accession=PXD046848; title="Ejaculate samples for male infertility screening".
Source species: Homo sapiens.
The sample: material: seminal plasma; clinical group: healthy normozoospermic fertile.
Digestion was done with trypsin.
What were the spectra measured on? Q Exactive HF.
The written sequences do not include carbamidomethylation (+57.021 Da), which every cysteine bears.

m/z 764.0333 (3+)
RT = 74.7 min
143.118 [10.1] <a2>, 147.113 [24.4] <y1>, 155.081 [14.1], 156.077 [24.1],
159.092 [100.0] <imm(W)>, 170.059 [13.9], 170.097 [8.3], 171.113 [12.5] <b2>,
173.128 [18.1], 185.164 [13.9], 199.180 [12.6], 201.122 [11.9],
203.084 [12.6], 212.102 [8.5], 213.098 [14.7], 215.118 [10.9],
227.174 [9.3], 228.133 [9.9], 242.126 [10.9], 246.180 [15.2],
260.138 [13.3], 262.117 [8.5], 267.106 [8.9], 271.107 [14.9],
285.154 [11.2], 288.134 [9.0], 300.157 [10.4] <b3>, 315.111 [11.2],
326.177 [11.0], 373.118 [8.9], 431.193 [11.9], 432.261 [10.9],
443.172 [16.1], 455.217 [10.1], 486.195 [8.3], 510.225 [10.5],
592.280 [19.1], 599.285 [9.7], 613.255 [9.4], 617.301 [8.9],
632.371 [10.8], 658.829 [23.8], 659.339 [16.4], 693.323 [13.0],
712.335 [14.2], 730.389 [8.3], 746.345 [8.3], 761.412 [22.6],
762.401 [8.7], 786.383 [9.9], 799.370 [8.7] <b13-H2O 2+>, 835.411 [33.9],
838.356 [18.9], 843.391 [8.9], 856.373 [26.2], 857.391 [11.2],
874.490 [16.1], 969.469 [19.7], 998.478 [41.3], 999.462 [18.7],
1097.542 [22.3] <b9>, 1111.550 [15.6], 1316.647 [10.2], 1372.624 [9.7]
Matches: {"LGEEQQRQQWM(ox)ANQSEALK": 0.90}
Theoretical neutral mass: 2289.0808 Da | Precursor error: -1.2 ppm | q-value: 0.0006 | Source protein: Probable E3 ubiquitin-protein ligase IRF2BPL (IRF2BPL, Q9H1B7) | Position in protein: 560-578 | Protein's organism: Homo sapiens | Precursor neutral mass: 2289.078 Da | Order taken from the database: L1-G2, E4-Q9, W10-L18